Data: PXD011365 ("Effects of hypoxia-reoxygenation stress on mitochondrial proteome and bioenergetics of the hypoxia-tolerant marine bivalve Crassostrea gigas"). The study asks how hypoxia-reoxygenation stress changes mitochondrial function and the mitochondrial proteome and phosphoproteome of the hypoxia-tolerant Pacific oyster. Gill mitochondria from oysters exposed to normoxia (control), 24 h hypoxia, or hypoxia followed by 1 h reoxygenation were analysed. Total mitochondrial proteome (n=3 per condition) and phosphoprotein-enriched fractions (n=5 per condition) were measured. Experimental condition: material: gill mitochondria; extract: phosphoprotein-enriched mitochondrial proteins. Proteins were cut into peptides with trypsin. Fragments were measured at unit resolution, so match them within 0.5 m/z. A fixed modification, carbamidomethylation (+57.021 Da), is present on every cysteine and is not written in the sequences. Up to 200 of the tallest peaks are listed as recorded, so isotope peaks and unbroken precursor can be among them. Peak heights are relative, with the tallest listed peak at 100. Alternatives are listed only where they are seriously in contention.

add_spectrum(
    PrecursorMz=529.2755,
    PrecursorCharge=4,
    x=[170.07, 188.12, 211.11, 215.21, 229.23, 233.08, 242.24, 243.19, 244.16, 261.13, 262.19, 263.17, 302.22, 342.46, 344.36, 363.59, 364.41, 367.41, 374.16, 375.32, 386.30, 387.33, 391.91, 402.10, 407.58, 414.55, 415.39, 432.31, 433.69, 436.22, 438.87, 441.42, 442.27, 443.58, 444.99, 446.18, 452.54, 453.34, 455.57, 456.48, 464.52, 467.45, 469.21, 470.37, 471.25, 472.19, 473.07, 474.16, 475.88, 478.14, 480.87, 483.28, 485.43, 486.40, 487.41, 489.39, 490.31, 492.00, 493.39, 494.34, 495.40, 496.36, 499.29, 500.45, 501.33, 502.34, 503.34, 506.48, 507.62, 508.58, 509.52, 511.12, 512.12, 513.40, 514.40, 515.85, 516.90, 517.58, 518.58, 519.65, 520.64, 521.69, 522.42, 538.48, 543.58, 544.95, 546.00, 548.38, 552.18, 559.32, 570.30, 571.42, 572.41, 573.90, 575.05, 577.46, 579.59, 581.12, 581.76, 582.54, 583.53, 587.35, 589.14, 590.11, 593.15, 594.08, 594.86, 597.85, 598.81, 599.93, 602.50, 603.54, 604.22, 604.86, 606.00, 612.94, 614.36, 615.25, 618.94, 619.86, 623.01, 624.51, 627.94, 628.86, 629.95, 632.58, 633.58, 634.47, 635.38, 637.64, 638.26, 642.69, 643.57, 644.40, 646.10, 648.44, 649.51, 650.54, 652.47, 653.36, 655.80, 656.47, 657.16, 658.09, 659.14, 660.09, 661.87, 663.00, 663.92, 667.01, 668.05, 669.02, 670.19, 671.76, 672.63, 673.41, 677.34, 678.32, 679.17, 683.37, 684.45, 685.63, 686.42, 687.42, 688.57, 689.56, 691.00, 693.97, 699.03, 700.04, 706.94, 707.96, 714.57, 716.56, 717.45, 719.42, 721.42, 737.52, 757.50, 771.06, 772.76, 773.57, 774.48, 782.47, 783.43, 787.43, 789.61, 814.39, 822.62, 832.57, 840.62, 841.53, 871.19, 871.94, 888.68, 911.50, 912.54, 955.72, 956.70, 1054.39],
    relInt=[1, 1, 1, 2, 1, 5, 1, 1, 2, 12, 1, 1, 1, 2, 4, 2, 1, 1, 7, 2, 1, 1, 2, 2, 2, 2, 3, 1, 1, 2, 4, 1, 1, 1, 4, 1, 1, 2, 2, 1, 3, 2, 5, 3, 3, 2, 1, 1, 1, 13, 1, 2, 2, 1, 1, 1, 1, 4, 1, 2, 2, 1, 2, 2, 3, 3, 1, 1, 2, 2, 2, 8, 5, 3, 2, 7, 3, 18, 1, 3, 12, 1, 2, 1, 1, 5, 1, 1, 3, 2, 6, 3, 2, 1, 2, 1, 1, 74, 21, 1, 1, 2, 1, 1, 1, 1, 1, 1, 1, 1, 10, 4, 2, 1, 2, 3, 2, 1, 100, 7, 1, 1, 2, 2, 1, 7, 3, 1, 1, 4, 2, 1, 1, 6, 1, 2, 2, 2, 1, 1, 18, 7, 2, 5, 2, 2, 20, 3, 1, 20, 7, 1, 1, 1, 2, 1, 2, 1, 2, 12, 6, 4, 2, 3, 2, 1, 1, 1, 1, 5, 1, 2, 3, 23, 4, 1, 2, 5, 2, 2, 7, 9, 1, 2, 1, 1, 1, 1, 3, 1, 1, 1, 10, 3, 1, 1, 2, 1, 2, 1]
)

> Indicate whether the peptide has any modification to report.
None to report.

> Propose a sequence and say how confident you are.
MELPVIVEDGTKDWPKEK - high, 99%

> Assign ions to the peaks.
233.08 [a2]; 261.13 [b2]; 374.16 [b3]; 375.32 [b3 iso1]; 471.25 [b4]; 478.14 [y12+++]; 501.33 [y4]; 544.95 [y9++]; 570.30 [b5]; 571.42 [b5 iso1]; 581.12 [y15+++]; 602.50 [y10++]; 618.94 [y16+++]; 655.80 [y17-H2O+++]; 661.87 [y17+++]; 667.01 [y11++]; 683.37 [b6]; 684.45 [b6 iso1]; 687.42 [y5]; 688.57 [y5 iso1]; 716.56 [y12++]; 822.62 [y14++]; 871.19 [y15++]; 912.54 [y7-H2O]

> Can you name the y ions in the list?
y4, y5, y9, y10, y11, y12, y14, y15, y16 and y17.

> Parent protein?
Uncharacterized protein (CGI_10006936, K1PUZ1), residues 163 to 180 (shared; other genes: 1).

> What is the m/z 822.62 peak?
The signal at m/z 822.62 corresponds to y14++, namely the last 14 residues (VIVEDGTKDWPKEK), charge 2+.

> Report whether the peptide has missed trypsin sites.
The peptide has 2, after K12 and K16.